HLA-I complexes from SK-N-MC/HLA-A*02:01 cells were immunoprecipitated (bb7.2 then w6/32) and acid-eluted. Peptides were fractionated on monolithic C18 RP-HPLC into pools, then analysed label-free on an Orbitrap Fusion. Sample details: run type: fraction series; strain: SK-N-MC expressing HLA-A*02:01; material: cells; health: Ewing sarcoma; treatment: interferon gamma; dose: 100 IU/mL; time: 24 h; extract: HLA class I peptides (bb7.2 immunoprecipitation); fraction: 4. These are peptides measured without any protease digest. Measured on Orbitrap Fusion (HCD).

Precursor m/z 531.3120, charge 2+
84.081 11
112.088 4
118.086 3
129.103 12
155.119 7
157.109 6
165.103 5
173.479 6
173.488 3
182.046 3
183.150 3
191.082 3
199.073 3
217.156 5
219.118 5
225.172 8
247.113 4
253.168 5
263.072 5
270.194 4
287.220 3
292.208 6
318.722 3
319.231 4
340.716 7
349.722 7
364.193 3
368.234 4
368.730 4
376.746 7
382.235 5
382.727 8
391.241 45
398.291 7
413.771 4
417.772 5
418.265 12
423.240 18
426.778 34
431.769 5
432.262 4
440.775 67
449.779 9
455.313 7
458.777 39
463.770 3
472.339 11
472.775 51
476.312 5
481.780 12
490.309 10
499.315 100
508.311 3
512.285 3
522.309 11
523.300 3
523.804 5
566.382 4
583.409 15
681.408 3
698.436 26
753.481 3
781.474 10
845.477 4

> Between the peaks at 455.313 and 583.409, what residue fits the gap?
The gap amounts to 128.096; the matching residue is lysine (K) at residue mass 128.095.

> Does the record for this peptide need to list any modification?
Yes. Reportable: oxidation on M7.

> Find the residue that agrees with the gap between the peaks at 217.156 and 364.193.
The observed gap, 147.037, agrees with the residue mass of methionine (M) with oxidation, 147.035.

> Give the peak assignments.
immonium K-NH3 at 84.081; immonium R-NH3 at 112.088; y1 at 118.086; y2 at 217.156; b2-NH3 at 253.168; b2 at 270.194; b5(2+) at 292.208; b6-H2O(2+) at 340.716; b6(2+) at 349.722; y3 at 364.193; b3 at 398.291; b7(2+) at 423.240; b4 at 455.313; b8-H2O(2+) at 463.770; b8(2+) at 472.775; prec-CH4SO(2+) at 499.315; prec-H2O(2+) at 522.309; b5-NH3 at 566.382; b5 at 583.409; b6-NH3 at 681.408; b6 at 698.436; b7-CH4SO at 781.474; b7 at 845.477

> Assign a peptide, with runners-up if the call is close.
{"RLKGKDM[Oxidation]VV": 0.99}

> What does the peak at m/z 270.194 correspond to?
The m/z 270.194 peak is b2, meaning the first 2 residues (RL), charge 1+.

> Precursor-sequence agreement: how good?
+3.0 ppm, based on a calculated m/z of 531.3104.

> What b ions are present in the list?
b2, b3, b4, b5, b6, b7 and b8.

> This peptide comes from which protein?
Nuclear migration protein nudC (NUDC, Q9Y266), residues 192 to 200.